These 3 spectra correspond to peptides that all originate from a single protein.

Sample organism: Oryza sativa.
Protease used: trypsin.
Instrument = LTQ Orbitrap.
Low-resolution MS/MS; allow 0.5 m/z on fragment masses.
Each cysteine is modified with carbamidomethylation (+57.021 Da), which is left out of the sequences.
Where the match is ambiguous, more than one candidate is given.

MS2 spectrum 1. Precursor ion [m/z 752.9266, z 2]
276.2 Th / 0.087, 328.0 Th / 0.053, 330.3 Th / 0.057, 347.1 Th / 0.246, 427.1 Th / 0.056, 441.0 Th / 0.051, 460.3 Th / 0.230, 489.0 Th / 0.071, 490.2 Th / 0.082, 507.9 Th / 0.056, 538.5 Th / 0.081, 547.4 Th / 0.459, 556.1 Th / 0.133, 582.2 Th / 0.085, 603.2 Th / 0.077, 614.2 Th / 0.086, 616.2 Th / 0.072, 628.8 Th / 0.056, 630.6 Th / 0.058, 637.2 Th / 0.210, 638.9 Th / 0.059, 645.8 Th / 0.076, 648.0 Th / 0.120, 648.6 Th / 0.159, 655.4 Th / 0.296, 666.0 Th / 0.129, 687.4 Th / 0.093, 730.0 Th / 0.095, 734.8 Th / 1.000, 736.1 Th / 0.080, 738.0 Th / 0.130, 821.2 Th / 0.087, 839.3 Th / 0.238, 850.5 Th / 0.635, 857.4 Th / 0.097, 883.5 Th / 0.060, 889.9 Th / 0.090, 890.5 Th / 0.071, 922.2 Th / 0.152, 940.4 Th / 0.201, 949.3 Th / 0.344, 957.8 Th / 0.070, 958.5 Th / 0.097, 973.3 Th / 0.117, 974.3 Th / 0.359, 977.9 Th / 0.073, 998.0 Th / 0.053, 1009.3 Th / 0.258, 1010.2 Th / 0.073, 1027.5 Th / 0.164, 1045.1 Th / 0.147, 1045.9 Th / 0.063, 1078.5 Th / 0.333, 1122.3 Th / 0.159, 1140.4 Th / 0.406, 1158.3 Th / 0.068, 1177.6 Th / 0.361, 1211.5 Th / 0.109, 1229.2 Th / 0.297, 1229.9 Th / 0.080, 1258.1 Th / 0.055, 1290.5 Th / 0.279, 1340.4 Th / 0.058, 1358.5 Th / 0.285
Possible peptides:
  TIIVEVTTTSLAEK 0.99
Fragment assignments: 276.2 [y2+], 347.1 [y3+], 460.3 [y4+], 547.4 [y5+], 850.5 [y8+], 949.3 [y9+], 1078.5 [y10+], 1177.6 [y11+], 1290.5 [y12+], 645.8 [y12++], 328.0 [b3+], 427.1 [b4+], 556.1 [b5+], 655.4 [b6+], 857.4 [b8+], 958.5 [b9+], 1229.9 [b12+], 1358.5 [b13+], 330.3 [y3-NH3+], 839.3 [b8-H2O+], 940.4 [b9-H2O+], 1027.5 [b10-H2O+]

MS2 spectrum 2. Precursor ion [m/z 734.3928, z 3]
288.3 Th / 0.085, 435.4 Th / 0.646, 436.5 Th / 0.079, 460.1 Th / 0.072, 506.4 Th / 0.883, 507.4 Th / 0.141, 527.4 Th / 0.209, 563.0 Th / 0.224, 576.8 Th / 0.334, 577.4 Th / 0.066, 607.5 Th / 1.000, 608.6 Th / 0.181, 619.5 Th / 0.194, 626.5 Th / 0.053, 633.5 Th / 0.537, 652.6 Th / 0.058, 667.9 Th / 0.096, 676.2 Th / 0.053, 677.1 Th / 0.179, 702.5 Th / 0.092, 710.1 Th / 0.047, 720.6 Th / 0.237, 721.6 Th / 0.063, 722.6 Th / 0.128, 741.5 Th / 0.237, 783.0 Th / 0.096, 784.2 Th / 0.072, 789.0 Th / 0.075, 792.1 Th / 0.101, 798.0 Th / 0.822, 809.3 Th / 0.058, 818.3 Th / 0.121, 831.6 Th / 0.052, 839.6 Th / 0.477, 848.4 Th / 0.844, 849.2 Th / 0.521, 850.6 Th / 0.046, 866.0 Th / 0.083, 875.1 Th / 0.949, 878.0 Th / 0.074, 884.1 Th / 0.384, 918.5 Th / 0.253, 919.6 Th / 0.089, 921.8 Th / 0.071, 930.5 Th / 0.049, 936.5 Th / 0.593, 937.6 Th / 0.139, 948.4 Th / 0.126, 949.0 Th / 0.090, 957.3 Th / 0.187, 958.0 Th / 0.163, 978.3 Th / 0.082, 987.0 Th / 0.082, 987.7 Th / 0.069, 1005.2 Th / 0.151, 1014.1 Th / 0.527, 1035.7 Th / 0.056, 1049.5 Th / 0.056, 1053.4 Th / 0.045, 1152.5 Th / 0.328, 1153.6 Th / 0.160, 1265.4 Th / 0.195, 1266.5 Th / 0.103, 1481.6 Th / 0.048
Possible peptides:
  IDLSCVLDHVISELTAFLR 0.99
Fragment assignments: 288.3 [y2+], 435.4 [y3+], 506.4 [y4+], 607.5 [y5+], 720.6 [y6+], 936.5 [y8+], 1049.5 [y9+], 930.5 [y16++], 987.0 [y17++], 1053.4 [b9+], 527.4 [b9++], 1152.5 [b10+], 576.8 [b10++], 633.5 [b11++], 677.1 [b12++], 1481.6 [b13+], 741.5 [b13++], 798.0 [b14++], 848.4 [b15++], 884.1 [b16++], 957.3 [b17++], 1014.1 [b18++], 702.5 [y6-H2O+], 831.6 [y7-H2O+], 918.5 [y8-H2O+], 878.0 [y15-H2O++], 978.3 [y17-H2O++], 667.9 [b12-H2O++], 789.0 [b14-H2O++], 839.6 [b15-H2O++], 875.1 [b16-H2O++], 1005.2 [b18-H2O++], 436.5 [y3+ M+1], 507.4 [y4+ M+1], 608.6 [y5+ M+1], 721.6 [y6+ M+1], 919.6 [y8-H2O+ M+1], 937.6 [y8+ M+1], 1153.6 [b10+ M+1]

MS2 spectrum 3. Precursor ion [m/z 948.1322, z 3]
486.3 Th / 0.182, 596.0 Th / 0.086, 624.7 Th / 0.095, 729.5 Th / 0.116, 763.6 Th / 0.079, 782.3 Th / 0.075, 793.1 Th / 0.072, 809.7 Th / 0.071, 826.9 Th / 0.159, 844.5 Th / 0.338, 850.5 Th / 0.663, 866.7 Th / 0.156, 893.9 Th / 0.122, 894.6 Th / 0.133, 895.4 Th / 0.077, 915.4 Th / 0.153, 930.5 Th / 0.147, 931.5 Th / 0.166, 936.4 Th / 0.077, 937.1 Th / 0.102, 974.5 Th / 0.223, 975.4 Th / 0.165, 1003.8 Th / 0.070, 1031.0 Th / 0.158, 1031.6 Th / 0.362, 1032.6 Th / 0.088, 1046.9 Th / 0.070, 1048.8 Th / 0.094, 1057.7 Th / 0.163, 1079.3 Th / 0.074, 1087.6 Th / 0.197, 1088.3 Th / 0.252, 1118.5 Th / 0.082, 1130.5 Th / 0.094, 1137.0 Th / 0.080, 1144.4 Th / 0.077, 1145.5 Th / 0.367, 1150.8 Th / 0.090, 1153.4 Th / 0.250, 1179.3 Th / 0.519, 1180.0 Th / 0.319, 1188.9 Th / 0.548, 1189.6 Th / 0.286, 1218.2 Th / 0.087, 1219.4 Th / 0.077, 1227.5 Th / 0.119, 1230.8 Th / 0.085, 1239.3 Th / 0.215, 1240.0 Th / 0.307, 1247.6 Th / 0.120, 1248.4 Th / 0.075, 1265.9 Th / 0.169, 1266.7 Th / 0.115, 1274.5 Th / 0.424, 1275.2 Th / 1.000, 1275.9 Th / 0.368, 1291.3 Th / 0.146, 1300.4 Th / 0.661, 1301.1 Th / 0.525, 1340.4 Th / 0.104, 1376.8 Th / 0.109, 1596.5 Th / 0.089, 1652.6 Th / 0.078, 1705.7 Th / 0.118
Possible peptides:
  YMATSDLLSELNKEGFKADQDIEPK 0.99
Fragment assignments: 486.3 [y4+], 729.5 [y6+], 844.5 [y7+], 915.4 [y8+], 596.0 [y10++], 1247.6 [y11+], 1376.8 [y12+], 866.7 [y15++], 974.5 [y17++], 1031.0 [y18++], 1087.6 [y19++], 1145.5 [y20++], 1188.9 [y21++], 793.1 [y21+++], 1239.3 [y22++], 1274.5 [y23++], 850.5 [y23+++], 1340.4 [y24++], 782.3 [b7+], 1652.6 [b15+], 826.9 [b15++], 1057.7 [b19++], 1179.3 [b21++], 1300.4 [b23++], 1265.9 [y23-H2O++], 1291.3 [b23-H2O++], 1248.4 [y11+ M+1]

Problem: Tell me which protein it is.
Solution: Cullin-associated NEDD8-dissociated protein 1 (Os02g0167700, B9F386).

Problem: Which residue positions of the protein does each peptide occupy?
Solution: YMATSDLLSELNKEGFKADQDIEPK (22-46), TIIVEVTTTSLAEK (110-123), IDLSCVLDHVISELTAFLR (633-651).

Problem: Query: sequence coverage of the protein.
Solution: 5%, that is 58 of 1218 residues.